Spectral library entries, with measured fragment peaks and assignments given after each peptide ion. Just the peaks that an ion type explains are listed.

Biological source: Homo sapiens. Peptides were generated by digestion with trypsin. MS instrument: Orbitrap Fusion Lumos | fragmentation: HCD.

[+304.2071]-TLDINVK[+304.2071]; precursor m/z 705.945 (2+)
305.214 (0.18) intact tag; 406.262 (0.37) b1;
451.319 (0.65) y1; 519.346 (0.16) b2;
550.388 (0.27) y2; 634.373 (1.00) b3;
664.431 (0.42) y3; 696.938 (0.10) precursor-H2O(2+);
697.431 (0.13) precursor-NH3(2+); 747.457 (0.38) b4;
777.515 (0.50) y4; 861.499 (0.58) b5;
892.543 (0.27) y5; 932.572 (0.12) a6;
960.568 (0.51) b6; 1005.626 (0.18) y6
Confidence in the match: 99%

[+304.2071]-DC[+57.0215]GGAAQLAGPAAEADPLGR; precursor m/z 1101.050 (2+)
175.119 (0.04) y1; 420.242 (0.16) b1;
425.250 (0.04) y4-NH3; 442.277 (1.00) y4;
628.341 (0.05) y6; 694.316 (0.05) b4;
765.352 (0.09) b5; 836.389 (0.10) b6;
964.447 (0.16) b7; 996.510 (0.05) y10;
1053.531 (0.10) y11; 1054.534 (0.10) y11 13C;
1077.531 (0.12) b8; 1092.546 (0.05) precursor-NH3(2+);
1124.568 (0.09) y12; 1148.569 (0.13) b9;
1205.588 (0.06) b10; 1206.591 (0.06) b10 13C;
1237.652 (0.05) y13; 1238.655 (0.07) y13 13C;
1759.821 (0.08) b16; 1760.823 (0.16) b16 13C;
1781.857 (0.03) y19
Confidence in the match: 99%